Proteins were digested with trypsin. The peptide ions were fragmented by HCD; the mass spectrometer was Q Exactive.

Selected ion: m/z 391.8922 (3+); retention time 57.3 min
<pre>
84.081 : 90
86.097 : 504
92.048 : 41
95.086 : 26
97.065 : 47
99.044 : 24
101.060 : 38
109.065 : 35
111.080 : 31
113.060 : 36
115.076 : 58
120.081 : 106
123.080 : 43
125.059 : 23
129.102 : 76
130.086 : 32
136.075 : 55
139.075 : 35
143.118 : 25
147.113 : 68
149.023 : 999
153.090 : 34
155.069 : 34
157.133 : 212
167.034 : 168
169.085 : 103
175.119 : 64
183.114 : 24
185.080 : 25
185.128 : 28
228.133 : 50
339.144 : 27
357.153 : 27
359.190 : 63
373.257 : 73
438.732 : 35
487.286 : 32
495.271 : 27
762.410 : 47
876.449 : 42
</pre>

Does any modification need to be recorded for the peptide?
No modification to report.

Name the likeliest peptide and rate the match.
  AILNFQKPDK (prob. 99%)

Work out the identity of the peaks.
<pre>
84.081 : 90 imm K-NH3
86.097 : 504 imm L/I
92.048 : 41 unassigned
95.086 : 26 unassigned
97.065 : 47 unassigned
99.044 : 24 unassigned
101.060 : 38 unassigned
109.065 : 35 unassigned
111.080 : 31 unassigned
113.060 : 36 unassigned
115.076 : 58 unassigned
120.081 : 106 imm F
123.080 : 43 unassigned
125.059 : 23 unassigned
129.102 : 76 y1-H2O
130.086 : 32 y1-NH3
136.075 : 55 unassigned
139.075 : 35 unassigned
143.118 : 25 unassigned
147.113 : 68 y1
149.023 : 999 unassigned
153.090 : 34 unassigned
155.069 : 34 unassigned
157.133 : 212 a2
167.034 : 168 unassigned
169.085 : 103 unassigned
175.119 : 64 unassigned
183.114 : 24 unassigned
185.080 : 25 unassigned
185.128 : 28 b2
228.133 : 50 unassigned
339.144 : 27 unassigned
357.153 : 27 unassigned
359.190 : 63 y3
373.257 : 73 unassigned
438.732 : 35 y7^2
487.286 : 32 y4
495.271 : 27 y8^2
762.410 : 47 y6
876.449 : 42 y7
</pre>

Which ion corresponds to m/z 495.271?
m/z 495.271 corresponds to y8^2, i.e. the last 8 residues (LNFQKPDK), charge 2+.

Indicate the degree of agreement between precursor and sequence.
Calculated m/z: 391.8924; error: -0.5 ppm.

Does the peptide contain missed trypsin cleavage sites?
Count: 0.

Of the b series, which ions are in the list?
b2.